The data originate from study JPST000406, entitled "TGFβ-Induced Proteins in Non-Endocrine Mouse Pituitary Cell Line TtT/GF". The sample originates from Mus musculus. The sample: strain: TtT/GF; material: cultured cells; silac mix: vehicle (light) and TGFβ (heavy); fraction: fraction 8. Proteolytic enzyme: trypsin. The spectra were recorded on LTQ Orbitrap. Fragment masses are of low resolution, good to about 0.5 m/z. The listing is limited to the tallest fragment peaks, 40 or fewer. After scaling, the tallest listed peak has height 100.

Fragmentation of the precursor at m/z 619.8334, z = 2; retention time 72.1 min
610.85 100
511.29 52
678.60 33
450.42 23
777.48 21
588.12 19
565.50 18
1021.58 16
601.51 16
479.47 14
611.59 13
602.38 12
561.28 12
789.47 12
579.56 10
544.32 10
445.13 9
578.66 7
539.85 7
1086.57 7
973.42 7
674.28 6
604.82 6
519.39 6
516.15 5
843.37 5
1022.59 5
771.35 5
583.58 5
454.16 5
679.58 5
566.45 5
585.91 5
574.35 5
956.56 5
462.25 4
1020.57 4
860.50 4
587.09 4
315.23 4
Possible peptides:
1. C(+57.02)GPM(+15.99)VLDALIK(+6.02) (90%)
2. C(+57.02)GP(+15.99)MVLDALIK(+6.02) (5%)
The peaks do not settle the modification site.
Formula: C47[13C]6H93N13O16S2 | Calculated mass: 1237.6506 Da | Mass error: +1.3 ppm | Intensity explained: 70% | Taxon: Mus musculus | Precursor neutral mass: 1237.652 Da | Residues the ladder does not order: none
Annotation for the first candidate: 610.85 (precursor-H2O(2+)) | 511.29 (y9(2+)) | 678.60 (y6) | 450.42 (y4) | 777.48 (y7) | 565.50 (y5) | 1021.58 (y9) | 561.28 (b5) | 789.47 (b7) | 445.13 (b4-NH3) | 539.85 (y10(2+)) | 1086.57 (b10) | 973.42 (b9) | 674.28 (b6) | 1022.59 (y9 isotope) | 771.35 (b7-H2O) | 679.58 (y6 isotope) | 566.45 (y5 isotope) | 462.25 (b4) | 860.50 (b8) | 315.23 (b3)